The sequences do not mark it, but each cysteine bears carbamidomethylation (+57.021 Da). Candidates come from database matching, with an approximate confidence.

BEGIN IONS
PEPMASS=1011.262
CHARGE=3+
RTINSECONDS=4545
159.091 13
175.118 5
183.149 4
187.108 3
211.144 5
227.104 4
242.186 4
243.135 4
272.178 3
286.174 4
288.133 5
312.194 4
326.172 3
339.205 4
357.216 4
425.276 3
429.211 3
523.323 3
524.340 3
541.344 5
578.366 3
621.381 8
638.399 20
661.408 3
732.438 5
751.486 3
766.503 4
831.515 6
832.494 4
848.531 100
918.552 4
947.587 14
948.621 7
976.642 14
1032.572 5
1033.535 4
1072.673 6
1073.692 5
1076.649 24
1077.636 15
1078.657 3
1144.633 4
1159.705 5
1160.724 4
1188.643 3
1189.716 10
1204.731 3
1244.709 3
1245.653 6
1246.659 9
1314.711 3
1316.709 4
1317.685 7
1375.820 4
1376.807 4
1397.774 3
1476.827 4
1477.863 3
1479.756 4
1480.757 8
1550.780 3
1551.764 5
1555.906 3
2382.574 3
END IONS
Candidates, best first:
1. KIPLTLVHAVSPEVATWLEVPLPPGVLR [0.90]
Mods: none; Share of listed intensity explained: 60%; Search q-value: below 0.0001; From protein: Universal stress protein Rv2623 (Rv2623, P9WFD7)
Interpreted peaks: 159.091 (imm W), 175.118 (y1), 183.149 (int IP-CO), 187.108 (int VS), 211.144 (int IP), 227.104 (int PE), 242.186 (b2), 243.135 (int LE), 288.133 (int TW), 326.172 (int PEV), 425.276 (int IPLT), 429.211 (int WLE), 524.340 (int PLTLV), 541.344 (y5), 621.381 (y6-NH3), 638.399 (y6), 751.486 (y7), 831.515 (y8-NH3), 848.531 (y8), 947.587 (y9), 1072.673 (b10), 1076.649 (y10), 1159.705 (b11), 1189.716 (y11), 1375.820 (y12), 1555.906 (b15)

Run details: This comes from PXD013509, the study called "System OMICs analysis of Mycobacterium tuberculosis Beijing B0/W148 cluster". The specimen is from Mycobacterium tuberculosis. The sample: material: cells; medium: Middlebrook 7H9 with OADC; extract: whole-cell lysate, in-gel trypsin digest. Enzyme: trypsin. Run on Q Exactive.